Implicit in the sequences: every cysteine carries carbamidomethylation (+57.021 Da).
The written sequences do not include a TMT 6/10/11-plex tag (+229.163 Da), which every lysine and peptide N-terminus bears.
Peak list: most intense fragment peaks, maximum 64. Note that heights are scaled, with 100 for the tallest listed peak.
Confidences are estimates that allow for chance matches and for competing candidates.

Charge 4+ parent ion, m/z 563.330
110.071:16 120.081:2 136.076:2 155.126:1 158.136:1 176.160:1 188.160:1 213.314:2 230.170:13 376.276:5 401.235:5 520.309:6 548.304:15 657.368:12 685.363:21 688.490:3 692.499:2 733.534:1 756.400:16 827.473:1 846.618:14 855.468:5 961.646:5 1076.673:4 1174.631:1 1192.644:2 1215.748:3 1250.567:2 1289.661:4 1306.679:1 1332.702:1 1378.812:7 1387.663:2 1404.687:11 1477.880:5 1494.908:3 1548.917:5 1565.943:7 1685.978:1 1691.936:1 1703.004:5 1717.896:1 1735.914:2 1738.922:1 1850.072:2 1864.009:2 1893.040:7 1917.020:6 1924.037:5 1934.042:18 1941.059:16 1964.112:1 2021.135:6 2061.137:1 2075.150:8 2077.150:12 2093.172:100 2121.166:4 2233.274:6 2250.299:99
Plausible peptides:
1. GNFHAVYRDDLKK: secure
Elemental formula: C94[13C]12H167N24[15N]3O26; Calculated monoisotopic mass: 2249.2889 Da; Share of listed intensity explained: 58%; Bond coverage: 11 of 12; Protein: Protein S100-A8 (S100A8, P05109); Position in protein: 24-36; Species: Homo sapiens; Order not fixed by the main ion series: Y7-R8
Explained peaks:
m/z 2250.299: parent
m/z 685.363: b4
m/z 110.071: H immonium
m/z 756.400: b5
m/z 548.304: b3
m/z 846.618: y3
m/z 230.170: tag ion
m/z 657.368: a4
m/z 1404.687: b10
m/z 1565.943: y9
m/z 1378.812: y7-NH3
m/z 520.309: a3
m/z 961.646: y4
m/z 1477.880: y8-NH3
m/z 1703.004: y10
m/z 401.235: b2
m/z 1548.917: y9-NH3
m/z 376.276: y1
m/z 855.468: b6
m/z 1076.673: y5
m/z 1289.661: b9
m/z 1494.908: y8
m/z 1215.748: y6-NH3
m/z 1850.072: y11
m/z 1387.663: b10-NH3
m/z 120.081: F immonium
m/z 136.076: Y immonium
m/z 1964.112: y12
m/z 733.534: y2
m/z 1174.631: b8
m/z 1685.978: y10-NH3
m/z 827.473: a6

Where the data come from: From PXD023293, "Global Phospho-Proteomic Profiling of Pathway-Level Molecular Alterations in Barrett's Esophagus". The sample is from Homo sapiens. Sample conditions: material: esophageal biopsy; multiplexed: Barrett's esophagus, paired adjacent normal and non-Barrett's control biopsies. Digest: trypsin. Data were collected on Q Exactive HF-X. Note that fragments of known charge are reported as if singly charged.